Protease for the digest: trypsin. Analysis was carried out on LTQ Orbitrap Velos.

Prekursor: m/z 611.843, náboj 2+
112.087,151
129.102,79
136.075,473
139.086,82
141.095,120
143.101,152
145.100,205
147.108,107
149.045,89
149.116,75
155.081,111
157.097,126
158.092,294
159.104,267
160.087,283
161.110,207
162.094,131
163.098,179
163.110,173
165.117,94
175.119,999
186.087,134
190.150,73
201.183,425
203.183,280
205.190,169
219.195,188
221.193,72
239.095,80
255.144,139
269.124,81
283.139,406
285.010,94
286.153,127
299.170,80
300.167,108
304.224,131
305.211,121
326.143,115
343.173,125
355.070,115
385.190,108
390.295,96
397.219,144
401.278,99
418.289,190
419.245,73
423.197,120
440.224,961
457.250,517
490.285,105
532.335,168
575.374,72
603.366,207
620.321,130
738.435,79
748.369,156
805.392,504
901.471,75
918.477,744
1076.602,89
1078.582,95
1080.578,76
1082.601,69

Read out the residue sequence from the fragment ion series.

A neutral mass of 1221.671 Da follows from the precursor at m/z 611.843 with charge 2+.

y-ion series, C-terminus onward, starting at 19.018 (water plus a proton):
y1 175.119: +156.101 = R
y(n) 457.250: +282.131 = a stretch of undetermined residues
y(n) 620.321: +163.071 = Y
y(n) 748.369: +128.048 = a gap that may be Q, or A + G (this step gives no order)
y(n) 805.392: +57.023 = G
Last y ion to MH+: 417.29 = L/I with the terminal +304.21

Take a proton (1.007) as the start and read the b series from the N-terminus:
b1 418.289: +417.282 = L/I with the terminal +304.21
b(n) 532.335: +114.046 = perhaps N, or G + G
b(n) 603.366: +71.031 = A

b 532.335 plus y 748.369 differs from the neutral mass plus two protons by 57.02 = G

Putting the steps together: [iTRAQ8plex]-LGGAY<gap 282.131>R. This is not a full sequence. I and L are not distinguished.

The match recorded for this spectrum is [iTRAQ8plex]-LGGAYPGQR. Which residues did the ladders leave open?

The gap of 282.131 is PGQ, calculated 282.133.
Whole peptide: calculated 1221.677 Da, measured 1221.671.

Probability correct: 99%
Fragment annotation:
- y1, 175.119
- y4, 457.250
- y5, 620.321
- y7, 748.369
- y8, 805.392
- b1, 418.289
- b3, 532.335
- b4, 603.366
- y1-NH3, 158.092
- y2-NH3, 286.153
- y3-NH3, 343.173
- y4-NH3, 440.224
- a1, 390.295
- internal PG, 155.081
- internal GQ, 186.087
- internal PGQ, 283.139
- imm R-NH3, 112.087
- imm Y, 136.075
- cleaved tag, 305.211